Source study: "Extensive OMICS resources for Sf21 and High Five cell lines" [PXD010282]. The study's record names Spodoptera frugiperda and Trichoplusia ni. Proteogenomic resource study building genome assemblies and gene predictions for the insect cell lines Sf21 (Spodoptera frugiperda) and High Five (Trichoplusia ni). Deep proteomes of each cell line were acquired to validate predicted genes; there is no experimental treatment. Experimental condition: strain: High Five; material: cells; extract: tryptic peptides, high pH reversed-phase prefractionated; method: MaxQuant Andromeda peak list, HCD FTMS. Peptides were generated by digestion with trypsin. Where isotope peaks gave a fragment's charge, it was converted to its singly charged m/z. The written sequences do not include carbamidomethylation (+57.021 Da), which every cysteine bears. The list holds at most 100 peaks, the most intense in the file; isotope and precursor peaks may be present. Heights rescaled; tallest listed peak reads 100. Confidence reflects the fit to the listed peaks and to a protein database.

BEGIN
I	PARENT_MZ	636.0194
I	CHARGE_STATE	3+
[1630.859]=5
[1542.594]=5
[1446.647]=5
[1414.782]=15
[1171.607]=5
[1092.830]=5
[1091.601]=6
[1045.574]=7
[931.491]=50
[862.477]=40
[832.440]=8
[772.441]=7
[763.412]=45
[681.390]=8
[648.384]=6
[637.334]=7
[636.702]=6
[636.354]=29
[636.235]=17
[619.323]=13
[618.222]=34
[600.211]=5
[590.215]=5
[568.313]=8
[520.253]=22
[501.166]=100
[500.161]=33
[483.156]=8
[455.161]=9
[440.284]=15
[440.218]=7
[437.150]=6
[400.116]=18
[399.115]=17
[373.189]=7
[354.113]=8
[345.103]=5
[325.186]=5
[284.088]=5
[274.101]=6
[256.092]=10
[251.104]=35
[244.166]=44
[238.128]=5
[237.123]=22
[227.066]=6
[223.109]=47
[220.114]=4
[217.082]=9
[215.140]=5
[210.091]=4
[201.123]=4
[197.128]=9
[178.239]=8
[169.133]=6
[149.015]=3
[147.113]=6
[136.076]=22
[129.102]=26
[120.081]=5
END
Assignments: 147.113 is y1, 244.166 is y2, 440.284 is y4, 648.384 is y6, 763.412 is y7, 862.477 is y8, 1414.782 is y13, 251.104 is b2, 931.491 is b8, 129.102 is y1-18, 223.109 is a2, 325.186 is internal-PVQ, 136.076 is Imm-Y
Potential peptides:
* SYIKPVQDLVDAHPVPK, 99%
PTMs: none
Molecular formula: C88H140N22O25
Calculated monoisotopic mass: 1905.0360 Da
Share of listed intensity explained: 40%
Backbone bonds with an ion: 9 of 16
Neutral mass: 1905.036 Da
Residues whose order the peaks leave open: S1-Y2, I3-K4, P5-D8, A12-H13, P14-V15